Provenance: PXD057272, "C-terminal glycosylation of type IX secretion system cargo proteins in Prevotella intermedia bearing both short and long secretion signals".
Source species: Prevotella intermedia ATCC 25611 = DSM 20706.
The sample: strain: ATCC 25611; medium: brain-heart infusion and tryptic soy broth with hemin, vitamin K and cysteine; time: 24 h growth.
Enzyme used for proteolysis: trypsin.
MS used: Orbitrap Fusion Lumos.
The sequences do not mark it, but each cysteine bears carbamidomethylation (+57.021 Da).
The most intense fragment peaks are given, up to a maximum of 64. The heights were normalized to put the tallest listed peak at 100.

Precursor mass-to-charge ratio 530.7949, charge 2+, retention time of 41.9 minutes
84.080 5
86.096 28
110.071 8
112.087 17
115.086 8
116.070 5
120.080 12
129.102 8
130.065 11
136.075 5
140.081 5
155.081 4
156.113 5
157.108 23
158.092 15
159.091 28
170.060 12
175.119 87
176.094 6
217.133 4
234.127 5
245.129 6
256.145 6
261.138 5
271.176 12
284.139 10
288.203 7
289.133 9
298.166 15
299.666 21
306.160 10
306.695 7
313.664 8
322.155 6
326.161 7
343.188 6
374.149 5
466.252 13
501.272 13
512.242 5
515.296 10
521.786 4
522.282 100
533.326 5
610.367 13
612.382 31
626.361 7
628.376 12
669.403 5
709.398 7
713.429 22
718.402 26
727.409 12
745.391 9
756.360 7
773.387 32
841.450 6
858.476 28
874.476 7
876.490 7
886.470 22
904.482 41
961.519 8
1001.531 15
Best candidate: RWWPFLR, 98%
Modified residues: none
Formula: C54H73N15O8
Calculated mass: 1059.5767 Da
Bond coverage: 5 of 6
Measured neutral mass: 1059.575 Da
Matched peaks:
84.080 5 ?
86.096 28 Imm-L/I
110.071 8 ?
112.087 17 Imm-R-NH3
115.086 8 ?
116.070 5 ?
120.080 12 Imm-F
129.102 8 ?
130.065 11 ?
136.075 5 ?
140.081 5 ?
155.081 4 ?
156.113 5 ?
157.108 23 y1-H2O
158.092 15 y1-NH3
159.091 28 Imm-W
170.060 12 ?
175.119 87 y1
176.094 6 ?
217.133 4 int(PF-CO)
234.127 5 ?
245.129 6 int(PF)
256.145 6 int(WP-CO)
261.138 5 ?
271.176 12 y2-NH3
284.139 10 int(WP)
288.203 7 y2
289.133 9 ?
298.166 15 ?
299.666 21 ?
306.160 10 ?
306.695 7 ?
313.664 8 b4^2+
322.155 6 ?
326.161 7 b2-NH3
343.188 6 b2
374.149 5 ?
466.252 13 ?
501.272 13 a3
512.242 5 b3-NH3
515.296 10 y4-NH3
521.786 4 precursor-H2O^2+
522.282 100 precursor-NH3^2+
533.326 5 ?
610.367 13 ?
612.382 31 ?
626.361 7 ?
628.376 12 ?
669.403 5 ?
709.398 7 ?
713.429 22 ?
718.402 26 y5
727.409 12 ?
745.391 9 a5
756.360 7 b5-NH3
773.387 32 b5
841.450 6 ?
858.476 28 a6
874.476 7 ?
876.490 7 ?
886.470 22 b6
904.482 41 y6
961.519 8 ?
1001.531 15 ?